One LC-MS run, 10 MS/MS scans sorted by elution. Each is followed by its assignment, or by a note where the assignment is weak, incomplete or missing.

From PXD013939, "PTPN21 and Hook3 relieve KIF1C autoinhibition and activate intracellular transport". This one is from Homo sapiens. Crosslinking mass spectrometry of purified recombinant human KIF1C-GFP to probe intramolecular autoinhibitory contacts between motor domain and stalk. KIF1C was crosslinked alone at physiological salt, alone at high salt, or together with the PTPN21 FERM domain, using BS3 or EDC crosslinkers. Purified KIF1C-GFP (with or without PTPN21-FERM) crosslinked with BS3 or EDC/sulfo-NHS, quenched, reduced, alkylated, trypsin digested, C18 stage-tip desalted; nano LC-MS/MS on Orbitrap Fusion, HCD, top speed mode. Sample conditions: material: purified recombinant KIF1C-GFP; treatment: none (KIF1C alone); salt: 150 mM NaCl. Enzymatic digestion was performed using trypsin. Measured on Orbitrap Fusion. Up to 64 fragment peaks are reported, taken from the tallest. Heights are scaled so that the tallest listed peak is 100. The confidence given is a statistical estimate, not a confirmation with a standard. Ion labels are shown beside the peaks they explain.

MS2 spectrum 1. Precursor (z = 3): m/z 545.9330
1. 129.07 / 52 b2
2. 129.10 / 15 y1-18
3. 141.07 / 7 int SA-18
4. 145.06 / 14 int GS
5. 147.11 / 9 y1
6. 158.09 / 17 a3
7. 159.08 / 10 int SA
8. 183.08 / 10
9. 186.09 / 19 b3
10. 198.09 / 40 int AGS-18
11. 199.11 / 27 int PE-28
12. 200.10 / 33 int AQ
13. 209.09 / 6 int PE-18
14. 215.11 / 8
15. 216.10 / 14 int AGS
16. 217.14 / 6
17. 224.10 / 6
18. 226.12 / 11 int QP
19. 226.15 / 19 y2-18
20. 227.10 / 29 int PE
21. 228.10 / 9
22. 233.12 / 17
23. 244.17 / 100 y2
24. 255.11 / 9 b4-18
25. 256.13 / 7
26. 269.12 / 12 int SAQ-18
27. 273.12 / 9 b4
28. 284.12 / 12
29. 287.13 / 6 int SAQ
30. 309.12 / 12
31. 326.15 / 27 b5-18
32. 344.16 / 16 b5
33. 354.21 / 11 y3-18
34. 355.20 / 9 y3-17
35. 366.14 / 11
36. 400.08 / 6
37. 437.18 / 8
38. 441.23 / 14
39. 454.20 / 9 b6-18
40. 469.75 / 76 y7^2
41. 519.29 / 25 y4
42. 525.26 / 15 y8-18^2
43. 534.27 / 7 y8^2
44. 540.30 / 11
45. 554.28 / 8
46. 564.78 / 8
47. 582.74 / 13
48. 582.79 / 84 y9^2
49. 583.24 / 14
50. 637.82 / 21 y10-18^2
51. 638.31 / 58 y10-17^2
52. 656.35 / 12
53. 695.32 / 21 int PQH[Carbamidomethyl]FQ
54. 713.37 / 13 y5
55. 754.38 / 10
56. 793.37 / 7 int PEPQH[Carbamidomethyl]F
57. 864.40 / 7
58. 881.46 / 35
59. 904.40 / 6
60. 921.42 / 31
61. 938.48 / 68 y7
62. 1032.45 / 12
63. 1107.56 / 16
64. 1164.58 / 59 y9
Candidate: GAGSAQPEPQH[Carbamidomethyl]FQPK [fair]; GAGSAQPE[Carbamidomethyl]PQHFQPK [speculative]

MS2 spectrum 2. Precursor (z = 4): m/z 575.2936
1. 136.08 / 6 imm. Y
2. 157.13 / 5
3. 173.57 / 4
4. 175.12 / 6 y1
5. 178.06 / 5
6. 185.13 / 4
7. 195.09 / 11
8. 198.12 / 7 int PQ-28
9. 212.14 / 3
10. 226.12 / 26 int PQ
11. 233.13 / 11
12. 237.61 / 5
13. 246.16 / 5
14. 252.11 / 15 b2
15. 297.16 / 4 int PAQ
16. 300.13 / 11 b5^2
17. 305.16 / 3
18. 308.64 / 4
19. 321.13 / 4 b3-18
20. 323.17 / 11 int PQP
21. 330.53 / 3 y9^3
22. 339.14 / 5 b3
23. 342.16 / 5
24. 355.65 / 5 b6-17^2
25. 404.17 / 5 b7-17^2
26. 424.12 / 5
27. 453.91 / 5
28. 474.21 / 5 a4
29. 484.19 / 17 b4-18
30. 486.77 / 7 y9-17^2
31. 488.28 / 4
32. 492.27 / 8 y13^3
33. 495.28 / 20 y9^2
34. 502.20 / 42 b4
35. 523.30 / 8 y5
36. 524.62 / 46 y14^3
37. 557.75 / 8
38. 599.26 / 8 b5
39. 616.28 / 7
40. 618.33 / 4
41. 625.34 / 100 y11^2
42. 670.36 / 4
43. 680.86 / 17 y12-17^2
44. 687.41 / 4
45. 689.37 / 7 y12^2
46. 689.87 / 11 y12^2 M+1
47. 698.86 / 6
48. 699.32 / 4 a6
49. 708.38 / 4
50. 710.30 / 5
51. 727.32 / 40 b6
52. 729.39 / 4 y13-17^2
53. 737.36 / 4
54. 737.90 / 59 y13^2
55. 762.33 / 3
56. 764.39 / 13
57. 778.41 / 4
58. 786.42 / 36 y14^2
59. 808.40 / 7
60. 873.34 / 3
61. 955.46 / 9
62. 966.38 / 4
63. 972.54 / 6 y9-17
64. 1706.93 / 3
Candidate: HNSYPQPPQPYPAQR[Methyl]PPGPR [good]

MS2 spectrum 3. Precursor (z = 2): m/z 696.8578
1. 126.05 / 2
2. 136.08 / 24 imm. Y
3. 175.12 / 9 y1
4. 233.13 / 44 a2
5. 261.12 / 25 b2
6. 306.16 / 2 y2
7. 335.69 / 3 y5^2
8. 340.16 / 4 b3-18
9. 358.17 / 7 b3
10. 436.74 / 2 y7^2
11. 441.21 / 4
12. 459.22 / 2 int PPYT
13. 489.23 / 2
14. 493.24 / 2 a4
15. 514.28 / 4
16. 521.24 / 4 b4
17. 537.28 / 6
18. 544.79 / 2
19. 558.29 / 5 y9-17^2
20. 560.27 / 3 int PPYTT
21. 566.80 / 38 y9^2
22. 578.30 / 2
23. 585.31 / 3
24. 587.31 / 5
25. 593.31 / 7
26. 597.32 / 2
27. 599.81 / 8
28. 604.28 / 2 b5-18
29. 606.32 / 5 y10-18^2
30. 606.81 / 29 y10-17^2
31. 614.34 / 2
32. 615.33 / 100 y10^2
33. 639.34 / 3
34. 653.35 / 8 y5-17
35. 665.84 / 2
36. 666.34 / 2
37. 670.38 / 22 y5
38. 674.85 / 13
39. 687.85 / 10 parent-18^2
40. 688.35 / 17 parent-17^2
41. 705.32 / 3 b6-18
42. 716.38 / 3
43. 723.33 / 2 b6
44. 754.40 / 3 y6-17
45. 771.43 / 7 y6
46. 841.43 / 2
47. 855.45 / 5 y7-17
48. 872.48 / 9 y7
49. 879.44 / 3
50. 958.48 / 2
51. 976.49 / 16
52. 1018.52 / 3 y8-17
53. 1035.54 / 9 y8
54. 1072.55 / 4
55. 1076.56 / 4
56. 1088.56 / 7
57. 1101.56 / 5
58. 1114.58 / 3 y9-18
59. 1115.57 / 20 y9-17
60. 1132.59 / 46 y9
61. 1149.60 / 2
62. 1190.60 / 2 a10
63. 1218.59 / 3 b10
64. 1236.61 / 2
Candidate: YPPYTTPPR[Methyl]MR [good]

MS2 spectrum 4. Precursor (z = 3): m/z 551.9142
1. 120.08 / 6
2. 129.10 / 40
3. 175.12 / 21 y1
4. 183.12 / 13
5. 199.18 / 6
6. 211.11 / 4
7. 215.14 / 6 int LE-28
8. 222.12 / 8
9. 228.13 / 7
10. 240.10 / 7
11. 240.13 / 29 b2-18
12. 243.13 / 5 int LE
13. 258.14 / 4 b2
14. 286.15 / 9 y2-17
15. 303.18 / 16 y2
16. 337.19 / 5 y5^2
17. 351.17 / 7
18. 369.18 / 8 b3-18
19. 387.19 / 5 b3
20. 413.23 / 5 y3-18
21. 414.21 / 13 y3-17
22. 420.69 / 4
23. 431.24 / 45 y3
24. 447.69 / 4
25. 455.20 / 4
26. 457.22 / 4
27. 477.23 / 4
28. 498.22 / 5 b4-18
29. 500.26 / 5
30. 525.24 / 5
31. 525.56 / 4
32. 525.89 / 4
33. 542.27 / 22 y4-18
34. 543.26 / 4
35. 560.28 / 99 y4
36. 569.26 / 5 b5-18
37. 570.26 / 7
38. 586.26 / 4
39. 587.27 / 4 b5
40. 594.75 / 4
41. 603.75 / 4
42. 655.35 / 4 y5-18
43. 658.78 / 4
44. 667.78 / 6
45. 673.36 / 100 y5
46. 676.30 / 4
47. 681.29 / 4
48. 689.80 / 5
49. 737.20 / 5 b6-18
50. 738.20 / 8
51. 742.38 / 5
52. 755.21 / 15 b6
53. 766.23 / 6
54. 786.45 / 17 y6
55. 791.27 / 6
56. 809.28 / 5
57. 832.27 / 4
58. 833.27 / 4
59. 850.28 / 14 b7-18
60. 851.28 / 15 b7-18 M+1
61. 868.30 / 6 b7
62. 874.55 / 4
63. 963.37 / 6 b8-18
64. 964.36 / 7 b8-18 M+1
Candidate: EKEEADLLLEQQR, carrying an iron(III) ion in place of three protons (+52.911 Da) at an undetermined site [good]

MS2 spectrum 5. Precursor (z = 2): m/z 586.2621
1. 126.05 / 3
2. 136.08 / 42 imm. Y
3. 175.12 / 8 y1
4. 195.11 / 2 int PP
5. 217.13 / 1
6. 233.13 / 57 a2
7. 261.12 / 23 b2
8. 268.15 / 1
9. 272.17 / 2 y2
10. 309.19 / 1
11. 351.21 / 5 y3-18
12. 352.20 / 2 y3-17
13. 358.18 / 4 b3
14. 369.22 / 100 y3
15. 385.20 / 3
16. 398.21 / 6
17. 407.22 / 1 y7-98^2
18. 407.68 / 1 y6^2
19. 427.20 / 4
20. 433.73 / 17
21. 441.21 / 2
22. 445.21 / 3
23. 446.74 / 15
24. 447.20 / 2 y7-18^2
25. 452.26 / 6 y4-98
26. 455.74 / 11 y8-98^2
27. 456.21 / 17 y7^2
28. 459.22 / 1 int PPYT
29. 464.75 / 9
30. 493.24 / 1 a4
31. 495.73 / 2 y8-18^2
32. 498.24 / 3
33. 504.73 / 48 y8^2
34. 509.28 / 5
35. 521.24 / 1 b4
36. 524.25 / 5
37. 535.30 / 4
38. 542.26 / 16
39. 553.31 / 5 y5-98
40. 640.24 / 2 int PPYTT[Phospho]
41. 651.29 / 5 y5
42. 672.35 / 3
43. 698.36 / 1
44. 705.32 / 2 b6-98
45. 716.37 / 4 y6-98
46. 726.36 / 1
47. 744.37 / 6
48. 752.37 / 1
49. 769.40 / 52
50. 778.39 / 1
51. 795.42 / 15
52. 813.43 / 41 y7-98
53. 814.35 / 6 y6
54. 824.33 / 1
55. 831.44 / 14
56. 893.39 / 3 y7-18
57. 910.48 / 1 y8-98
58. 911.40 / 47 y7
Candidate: YPPYTT[Phospho]PPR [good]; YPPYT[Phospho]TPPR [speculative]

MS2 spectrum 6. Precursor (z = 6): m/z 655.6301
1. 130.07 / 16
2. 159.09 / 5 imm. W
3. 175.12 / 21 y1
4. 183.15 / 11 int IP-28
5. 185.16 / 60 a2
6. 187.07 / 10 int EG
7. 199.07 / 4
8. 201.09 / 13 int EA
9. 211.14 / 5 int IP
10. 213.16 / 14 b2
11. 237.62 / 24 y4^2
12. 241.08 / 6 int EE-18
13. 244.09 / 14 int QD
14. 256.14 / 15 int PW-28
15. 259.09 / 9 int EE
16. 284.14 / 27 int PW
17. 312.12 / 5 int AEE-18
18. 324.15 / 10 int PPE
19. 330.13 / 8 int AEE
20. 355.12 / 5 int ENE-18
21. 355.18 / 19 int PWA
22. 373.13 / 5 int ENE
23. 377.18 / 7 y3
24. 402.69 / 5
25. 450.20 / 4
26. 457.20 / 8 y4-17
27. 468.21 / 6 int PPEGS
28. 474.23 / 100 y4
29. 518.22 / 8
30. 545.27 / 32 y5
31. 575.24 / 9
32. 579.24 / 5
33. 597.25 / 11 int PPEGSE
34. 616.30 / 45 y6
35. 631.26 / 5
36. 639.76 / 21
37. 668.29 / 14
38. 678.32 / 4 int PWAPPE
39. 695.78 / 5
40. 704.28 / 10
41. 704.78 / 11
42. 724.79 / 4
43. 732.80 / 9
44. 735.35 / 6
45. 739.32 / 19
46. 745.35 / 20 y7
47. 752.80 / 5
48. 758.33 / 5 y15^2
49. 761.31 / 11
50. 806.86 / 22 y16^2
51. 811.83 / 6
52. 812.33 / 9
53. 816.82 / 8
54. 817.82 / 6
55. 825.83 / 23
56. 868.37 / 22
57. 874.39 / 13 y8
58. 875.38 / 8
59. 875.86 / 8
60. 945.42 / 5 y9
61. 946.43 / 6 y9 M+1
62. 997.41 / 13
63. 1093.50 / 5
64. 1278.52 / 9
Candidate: VIPLAQDHEDENEEGGEVPWAPPEGSEAAEEAAPSDR as its M+1 isotope [good]

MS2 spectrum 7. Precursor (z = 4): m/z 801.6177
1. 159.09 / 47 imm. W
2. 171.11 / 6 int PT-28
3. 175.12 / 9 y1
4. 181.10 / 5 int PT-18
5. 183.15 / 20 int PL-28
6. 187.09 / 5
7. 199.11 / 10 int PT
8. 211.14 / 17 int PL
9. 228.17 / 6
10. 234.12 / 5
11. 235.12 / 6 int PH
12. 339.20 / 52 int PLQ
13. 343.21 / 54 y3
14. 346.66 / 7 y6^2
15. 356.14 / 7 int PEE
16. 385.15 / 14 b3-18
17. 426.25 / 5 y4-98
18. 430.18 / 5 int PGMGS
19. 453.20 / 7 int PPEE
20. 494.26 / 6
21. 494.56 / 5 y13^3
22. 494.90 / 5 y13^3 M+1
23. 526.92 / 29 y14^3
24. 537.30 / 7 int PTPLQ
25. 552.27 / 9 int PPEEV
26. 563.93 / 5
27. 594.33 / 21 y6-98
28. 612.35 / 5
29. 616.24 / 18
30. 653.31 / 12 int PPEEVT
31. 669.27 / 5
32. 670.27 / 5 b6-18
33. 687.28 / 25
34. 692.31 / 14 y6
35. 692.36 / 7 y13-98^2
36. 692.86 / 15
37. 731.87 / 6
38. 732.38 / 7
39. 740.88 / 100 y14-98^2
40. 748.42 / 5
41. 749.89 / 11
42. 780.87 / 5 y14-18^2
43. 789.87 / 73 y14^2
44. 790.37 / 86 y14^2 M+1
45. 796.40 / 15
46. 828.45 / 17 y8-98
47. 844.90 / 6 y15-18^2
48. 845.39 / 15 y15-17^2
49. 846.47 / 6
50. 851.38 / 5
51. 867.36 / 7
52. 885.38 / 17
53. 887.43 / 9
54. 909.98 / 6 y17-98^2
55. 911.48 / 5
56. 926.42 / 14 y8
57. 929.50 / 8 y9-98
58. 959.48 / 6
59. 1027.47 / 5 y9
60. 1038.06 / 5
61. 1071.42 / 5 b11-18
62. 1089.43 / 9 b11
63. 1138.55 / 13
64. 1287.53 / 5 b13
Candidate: ESWPGMGSGEAPTPLQPPEEVTPHPAT[Phospho]PAR [good]

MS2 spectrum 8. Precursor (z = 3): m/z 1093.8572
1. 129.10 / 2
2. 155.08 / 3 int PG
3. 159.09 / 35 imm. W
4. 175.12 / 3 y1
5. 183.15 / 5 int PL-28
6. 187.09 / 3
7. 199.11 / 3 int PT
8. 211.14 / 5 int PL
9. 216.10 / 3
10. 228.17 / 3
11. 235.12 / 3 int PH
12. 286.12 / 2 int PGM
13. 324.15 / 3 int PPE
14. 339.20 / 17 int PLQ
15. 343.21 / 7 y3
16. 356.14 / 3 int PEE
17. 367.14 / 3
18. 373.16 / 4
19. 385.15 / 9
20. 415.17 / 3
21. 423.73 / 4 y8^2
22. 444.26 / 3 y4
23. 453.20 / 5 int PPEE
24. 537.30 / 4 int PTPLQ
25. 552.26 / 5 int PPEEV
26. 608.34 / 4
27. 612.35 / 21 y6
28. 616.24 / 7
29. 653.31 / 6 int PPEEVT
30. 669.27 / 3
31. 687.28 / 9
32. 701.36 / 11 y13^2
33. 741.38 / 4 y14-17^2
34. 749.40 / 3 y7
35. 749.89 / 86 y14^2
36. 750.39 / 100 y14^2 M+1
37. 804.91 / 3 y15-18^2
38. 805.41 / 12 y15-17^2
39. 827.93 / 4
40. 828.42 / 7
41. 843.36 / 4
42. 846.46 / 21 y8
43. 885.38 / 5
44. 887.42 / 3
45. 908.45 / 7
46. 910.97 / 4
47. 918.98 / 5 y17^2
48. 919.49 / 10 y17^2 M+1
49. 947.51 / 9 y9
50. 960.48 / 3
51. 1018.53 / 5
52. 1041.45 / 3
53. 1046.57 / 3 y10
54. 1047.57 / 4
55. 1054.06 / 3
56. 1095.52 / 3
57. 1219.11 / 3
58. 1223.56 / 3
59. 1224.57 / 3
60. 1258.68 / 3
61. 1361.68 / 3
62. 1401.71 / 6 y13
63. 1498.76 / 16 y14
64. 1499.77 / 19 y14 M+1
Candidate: RESWPGMGSGEAPTPLQPPEEVTPHPATPAR [good]

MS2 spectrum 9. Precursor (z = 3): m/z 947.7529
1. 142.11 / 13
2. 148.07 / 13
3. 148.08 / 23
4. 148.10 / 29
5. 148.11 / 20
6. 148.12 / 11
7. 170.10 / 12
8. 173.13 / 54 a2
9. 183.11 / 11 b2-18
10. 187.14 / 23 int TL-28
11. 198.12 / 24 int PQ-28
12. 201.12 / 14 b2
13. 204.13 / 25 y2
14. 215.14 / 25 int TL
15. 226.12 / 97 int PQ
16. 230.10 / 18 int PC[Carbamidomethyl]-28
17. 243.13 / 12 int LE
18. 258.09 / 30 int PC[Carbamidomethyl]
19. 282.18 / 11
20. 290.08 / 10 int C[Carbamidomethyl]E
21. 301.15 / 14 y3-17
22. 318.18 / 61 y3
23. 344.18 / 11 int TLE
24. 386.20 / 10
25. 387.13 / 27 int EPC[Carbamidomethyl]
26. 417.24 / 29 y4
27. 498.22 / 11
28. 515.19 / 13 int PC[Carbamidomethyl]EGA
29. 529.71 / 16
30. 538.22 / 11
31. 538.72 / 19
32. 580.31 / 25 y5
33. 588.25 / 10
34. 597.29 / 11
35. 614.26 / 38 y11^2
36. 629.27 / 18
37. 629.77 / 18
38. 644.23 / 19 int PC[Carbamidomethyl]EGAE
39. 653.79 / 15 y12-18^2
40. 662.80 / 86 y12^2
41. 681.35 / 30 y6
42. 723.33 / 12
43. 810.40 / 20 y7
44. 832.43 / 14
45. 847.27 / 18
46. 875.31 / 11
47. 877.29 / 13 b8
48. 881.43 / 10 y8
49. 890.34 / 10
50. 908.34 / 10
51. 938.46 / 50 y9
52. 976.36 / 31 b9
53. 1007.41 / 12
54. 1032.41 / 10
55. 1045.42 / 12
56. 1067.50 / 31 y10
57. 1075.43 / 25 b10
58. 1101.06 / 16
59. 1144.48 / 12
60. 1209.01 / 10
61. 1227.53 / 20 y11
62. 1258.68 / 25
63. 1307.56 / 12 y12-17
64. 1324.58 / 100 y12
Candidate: SIPQPDGEVVVTLEPC[Carbamidomethyl]EGAETYVNGK with an iron(III) ion in place of three protons (+52.911 Da) (unlocalised) [good]

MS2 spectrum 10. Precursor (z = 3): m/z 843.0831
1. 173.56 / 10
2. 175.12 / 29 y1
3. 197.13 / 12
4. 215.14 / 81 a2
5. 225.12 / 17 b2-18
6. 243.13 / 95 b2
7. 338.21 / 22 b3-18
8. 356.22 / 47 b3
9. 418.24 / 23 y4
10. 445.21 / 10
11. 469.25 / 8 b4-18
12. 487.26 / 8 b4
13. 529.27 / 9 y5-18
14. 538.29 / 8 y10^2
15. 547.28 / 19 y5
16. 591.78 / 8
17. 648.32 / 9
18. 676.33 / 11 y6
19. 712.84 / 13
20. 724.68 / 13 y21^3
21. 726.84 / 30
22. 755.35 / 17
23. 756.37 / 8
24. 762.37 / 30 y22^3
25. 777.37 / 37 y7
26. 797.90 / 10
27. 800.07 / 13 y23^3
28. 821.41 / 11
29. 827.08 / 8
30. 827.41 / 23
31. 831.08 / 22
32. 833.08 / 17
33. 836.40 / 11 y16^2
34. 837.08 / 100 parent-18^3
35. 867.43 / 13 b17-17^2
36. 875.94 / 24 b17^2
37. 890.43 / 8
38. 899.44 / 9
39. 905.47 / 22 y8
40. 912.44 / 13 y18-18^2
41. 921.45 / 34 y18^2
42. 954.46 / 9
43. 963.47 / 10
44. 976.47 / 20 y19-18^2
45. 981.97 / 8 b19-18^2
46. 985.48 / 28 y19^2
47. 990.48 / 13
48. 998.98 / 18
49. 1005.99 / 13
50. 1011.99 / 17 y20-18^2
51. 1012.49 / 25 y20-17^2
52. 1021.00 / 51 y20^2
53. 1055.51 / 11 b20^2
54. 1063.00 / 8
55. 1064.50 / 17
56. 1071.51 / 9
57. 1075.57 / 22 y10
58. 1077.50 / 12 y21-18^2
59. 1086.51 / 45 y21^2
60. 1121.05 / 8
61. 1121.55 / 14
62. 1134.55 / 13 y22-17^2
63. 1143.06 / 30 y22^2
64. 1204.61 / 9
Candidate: ELLMAQGLSASALEGLKTEEGSVR with a calcium ion in place of two protons (+37.947 Da) (unlocalised) [good]